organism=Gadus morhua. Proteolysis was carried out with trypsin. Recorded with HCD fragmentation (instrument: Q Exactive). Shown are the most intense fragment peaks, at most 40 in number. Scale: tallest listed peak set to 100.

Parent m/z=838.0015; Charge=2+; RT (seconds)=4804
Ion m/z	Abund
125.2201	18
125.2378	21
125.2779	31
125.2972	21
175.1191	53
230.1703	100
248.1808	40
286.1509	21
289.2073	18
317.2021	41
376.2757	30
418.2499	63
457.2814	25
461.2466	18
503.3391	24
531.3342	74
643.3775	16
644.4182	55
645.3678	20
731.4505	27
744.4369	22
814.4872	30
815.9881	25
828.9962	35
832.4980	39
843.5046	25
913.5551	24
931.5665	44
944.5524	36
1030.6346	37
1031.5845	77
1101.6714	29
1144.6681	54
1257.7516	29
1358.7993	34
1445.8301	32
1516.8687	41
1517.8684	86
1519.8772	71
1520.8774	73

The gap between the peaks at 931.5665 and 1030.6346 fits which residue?
The separation is 99.0681, consistent with valine (V) at residue mass 99.0684.

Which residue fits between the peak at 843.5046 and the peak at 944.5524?
With a residue mass of 101.0477, threonine (T) matches the gap of 101.0478.

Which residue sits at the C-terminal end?
Residue: arginine (R).

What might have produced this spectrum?
[TMT6plex]-STLLSTVVALSAQR
Estimated probability: 99%

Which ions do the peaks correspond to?
175.1191: y1; 230.1703: whole tag; 286.1509: y2-17; 289.2073: a1; 317.2021: b1; 418.2499: b2; 461.2466: y4; 503.3391: a3; 531.3342: b3; 644.4182: b4; 645.3678: y6; 731.4505: b5; 744.4369: y7; 814.4872: b6-18; 828.9962: precursor-18^2; 832.4980: b6; 843.5046: y8; 913.5551: b7-18; 931.5665: b7; 944.5524: y9; 1030.6346: b8; 1031.5845: y10; 1101.6714: b9; 1144.6681: y11; 1257.7516: y12; 1358.7993: y13

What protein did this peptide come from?
FAD-binding PCMH-type domain-containing protein (A0A8C5FGT7), residues 759 to 772 (other genes whose proteins hold it: 9).

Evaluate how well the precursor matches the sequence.
Since the calculated m/z is 838.0012, the error works out to +0.3 ppm.

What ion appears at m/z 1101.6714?
The m/z 1101.6714 peak is b9, meaning the first 9 residues (STLLSTVVA), charge 1+.

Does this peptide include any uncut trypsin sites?
Missed sites: 0.